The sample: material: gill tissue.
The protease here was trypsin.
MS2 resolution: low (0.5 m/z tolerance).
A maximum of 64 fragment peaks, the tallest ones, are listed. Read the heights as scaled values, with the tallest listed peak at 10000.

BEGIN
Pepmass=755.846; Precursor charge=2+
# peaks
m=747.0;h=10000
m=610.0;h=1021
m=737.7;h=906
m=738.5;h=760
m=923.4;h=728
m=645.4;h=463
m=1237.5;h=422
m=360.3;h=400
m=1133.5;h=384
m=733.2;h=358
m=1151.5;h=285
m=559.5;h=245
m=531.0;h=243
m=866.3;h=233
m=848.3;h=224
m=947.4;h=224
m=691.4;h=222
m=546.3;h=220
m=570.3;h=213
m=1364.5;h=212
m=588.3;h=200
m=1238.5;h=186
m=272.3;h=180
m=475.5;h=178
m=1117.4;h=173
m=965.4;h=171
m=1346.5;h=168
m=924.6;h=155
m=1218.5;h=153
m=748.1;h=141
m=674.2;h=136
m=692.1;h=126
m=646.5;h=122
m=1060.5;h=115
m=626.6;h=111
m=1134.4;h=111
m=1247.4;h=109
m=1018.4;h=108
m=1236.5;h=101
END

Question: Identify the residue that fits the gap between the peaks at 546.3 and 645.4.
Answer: Between the peaks lies a gap of 99.1, matching valine (V), for which the residue mass is 99.1.

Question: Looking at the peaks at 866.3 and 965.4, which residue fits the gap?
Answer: A residue mass of 99.1, that of valine (V), matches the observed gap of 99.1.

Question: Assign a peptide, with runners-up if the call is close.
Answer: EYTGHYDVADNVK
Probability correct: 0.99

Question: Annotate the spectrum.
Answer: 360.3 = y(3), 546.3 = y(5), 645.4 = y(6), 923.4 = y(8), 531.0 = y(9)++, 559.5 = y(10)++, 610.0 = y(11)++, 691.4 = y(12)++, 866.3 = b(7), 965.4 = b(8), 1151.5 = b(10), 1364.5 = b(12), 570.3 = b(5)-H2O, 733.2 = b(6)-H2O, 848.3 = b(7)-H2O, 947.4 = b(8)-H2O, 1018.4 = b(9)-H2O, 1133.5 = b(10)-H2O, 1247.4 = b(11)-H2O, 1237.5 = a(11), 747.0 = prec-H2O++, 646.5 = y(6) iso1, 924.6 = y(8) iso1

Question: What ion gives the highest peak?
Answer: The peak at m/z 747.0 is assigned to prec-H2O++, which represents the whole peptide after loss of water.